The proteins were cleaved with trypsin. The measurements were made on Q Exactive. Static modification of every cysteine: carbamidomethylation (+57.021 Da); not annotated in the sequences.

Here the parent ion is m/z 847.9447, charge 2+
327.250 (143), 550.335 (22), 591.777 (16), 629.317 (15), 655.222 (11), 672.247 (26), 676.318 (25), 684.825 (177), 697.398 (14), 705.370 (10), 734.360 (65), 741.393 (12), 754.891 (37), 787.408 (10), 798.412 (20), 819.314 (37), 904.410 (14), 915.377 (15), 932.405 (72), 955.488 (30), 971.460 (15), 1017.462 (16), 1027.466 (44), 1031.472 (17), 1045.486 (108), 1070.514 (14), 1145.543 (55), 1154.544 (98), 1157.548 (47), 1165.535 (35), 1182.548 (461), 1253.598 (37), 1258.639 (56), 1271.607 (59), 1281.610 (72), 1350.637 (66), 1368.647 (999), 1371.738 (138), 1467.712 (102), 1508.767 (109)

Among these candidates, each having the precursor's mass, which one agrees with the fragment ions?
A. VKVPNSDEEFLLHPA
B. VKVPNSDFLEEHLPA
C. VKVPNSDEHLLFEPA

Candidate A: VKVPNSDEEFLLHPA.

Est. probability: 0.99
Labelled peaks: 550.34 is y5, 672.25 is PNSDEE internal, 676.32 is y12-17^2+, 684.83 is y12^2+, 697.40 is y6, 734.36 is y13^2+, 754.89 is b13^2+, 798.41 is y14^2+, 955.49 is y8, 1070.51 is y9, 1145.54 is b10, 1157.55 is y10, 1253.60 is y11-18, 1258.64 is b11, 1271.61 is y11, 1350.64 is y12-18, 1368.65 is y12, 1467.71 is y13, 1508.77 is b13